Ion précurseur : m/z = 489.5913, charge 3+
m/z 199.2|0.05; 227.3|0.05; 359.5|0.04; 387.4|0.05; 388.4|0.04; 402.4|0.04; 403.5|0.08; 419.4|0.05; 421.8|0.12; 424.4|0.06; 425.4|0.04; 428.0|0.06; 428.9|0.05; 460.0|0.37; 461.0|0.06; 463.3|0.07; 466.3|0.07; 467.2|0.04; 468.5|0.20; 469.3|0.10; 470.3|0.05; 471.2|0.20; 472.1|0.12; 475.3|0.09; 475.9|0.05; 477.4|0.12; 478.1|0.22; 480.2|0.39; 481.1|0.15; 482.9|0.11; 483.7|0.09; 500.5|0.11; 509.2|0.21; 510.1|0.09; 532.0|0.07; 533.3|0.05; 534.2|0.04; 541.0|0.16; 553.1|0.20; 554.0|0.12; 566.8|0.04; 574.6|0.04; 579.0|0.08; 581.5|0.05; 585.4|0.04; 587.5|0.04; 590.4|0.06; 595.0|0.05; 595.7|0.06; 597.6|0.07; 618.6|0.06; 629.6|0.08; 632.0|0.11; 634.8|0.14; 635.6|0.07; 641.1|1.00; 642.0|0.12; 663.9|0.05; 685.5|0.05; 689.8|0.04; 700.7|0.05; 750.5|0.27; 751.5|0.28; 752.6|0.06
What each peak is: [(387.4, "y3 +VLR"), (500.5, "y4 +L"), (533.3, "y9²⁺"), (641.1, "y11²⁺ +SQ"), (541.0, "b10²⁺"), (460.0, "y8-H2O²⁺"), (632.0, "y11-H2O²⁺"), (475.3, "b9-H2O²⁺")]
Ranked matches:
1. GESQEHVAELVLR 99%
Formula: C62H103N19O22
Theoretical neutral mass: 1465.7525 Da
Precursor error: -0.3 ppm
Backbone bonds with an ion: 4 of 12
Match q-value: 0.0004
Observed mass: 1465.752 Da

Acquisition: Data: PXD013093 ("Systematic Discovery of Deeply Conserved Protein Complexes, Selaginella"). This one is from Selaginella moellendorffii. Proteins were cut into peptides with trypsin. Mass spectrometer: Orbitrap Fusion Lumos. Fragment tolerance: 0.5 m/z.